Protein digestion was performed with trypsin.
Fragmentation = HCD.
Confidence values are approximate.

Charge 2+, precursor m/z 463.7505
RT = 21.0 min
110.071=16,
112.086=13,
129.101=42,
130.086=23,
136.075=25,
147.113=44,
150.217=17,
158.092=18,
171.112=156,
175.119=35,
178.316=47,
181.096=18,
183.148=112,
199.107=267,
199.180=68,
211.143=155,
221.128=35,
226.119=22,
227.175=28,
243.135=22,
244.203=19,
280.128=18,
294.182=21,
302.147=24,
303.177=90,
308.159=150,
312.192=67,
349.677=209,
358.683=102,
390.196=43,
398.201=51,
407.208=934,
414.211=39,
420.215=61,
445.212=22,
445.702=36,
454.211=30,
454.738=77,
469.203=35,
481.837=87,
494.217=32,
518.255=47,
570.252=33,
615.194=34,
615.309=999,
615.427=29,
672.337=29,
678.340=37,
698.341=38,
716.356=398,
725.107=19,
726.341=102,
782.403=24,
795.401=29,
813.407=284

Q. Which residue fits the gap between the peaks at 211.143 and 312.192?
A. That is a gap of 101.049, so it matches threonine (T) (residue mass 101.048).

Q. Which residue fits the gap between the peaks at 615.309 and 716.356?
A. Observed 101.047, residue mass 101.048, matched to threonine (T).

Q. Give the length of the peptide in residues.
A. Length: 8 residues.

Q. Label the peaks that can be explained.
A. 147.11 [y1 +K] | 390.20 [y3 +NE] | 518.26 [y4 +Q] | 615.31 [y5 +P] | 308.16 [y5^2+] | 716.36 [y6 +T] | 358.68 [y6^2+] | 813.41 [y7 +P] | 407.21 [y7^2+] | 211.14 [b2 +LP] | 312.19 [b3 +T] | 129.10 [y1-18] | 130.09 [y1-17] | 698.34 [y6-18] | 349.68 [y6-18^2+] | 795.40 [y7-18] | 398.20 [y7-18^2+] | 294.18 [b3-18] | 183.15 [a2] | 171.11 [int. PT-28] | 181.10 [int. PT-18] | 199.11 [int. PT] | 226.12 [int. PQ] | 469.20 [int. PQNE]

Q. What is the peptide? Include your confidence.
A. LPTPQNEK, 0.99

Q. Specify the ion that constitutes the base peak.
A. The peak at m/z 615.309 is the ion y5, which here means the last 5 residues (PQNEK), charge 1+.